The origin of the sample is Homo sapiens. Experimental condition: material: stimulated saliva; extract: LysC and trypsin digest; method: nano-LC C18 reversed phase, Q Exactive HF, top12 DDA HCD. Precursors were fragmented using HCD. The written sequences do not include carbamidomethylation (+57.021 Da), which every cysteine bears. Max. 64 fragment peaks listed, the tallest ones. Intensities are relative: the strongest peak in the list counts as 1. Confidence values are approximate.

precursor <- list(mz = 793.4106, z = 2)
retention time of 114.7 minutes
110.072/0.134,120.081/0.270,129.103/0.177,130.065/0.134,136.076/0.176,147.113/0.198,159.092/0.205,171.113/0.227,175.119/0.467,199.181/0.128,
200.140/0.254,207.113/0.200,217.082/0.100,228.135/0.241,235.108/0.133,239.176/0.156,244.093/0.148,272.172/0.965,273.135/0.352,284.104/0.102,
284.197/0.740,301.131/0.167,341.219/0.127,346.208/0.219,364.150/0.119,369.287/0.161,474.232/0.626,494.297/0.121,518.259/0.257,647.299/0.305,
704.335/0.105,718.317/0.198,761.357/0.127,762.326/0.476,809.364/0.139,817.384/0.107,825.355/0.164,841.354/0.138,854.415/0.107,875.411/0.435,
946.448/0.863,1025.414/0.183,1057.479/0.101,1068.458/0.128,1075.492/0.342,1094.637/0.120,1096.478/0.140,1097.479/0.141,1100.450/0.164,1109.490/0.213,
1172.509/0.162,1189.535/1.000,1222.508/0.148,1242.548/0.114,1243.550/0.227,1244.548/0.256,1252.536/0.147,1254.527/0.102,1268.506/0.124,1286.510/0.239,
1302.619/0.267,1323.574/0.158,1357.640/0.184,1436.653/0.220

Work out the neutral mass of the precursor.
M = (m/z − 1.00728) × 2 = 1584.807 Da.

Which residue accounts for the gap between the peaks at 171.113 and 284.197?
Delta = 113.084; match: leucine or isoleucine (L/I) (residue mass 113.084).

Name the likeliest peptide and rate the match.
IGLINEALDEGDAQK
Estimated confidence: high
Other possibilities: none

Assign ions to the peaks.
y1-18: 129.103
y1: 147.113
b2: 171.113
internal GDA: 244.093
b3: 284.197
internal LIN: 341.219
y3: 346.208
b5-17: 494.297
y5: 518.259
y6: 647.299
y7: 762.326
y8: 875.411
y9: 946.448
y10-18: 1057.479
y10: 1075.492
y11-17: 1172.509
y11: 1189.535
y12: 1302.619

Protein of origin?
Ras GTPase-activating-like protein IQGAP1 (IQGAP1, P46940), residues 542 to 556.

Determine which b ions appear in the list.
b2 and b3.

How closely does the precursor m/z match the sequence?
Compared with the calculated m/z (793.4070), the error amounts to +4.5 ppm.

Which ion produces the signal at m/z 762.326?
At m/z 762.326: y7, corresponding to the last 7 residues (DEGDAQK), charge 1+.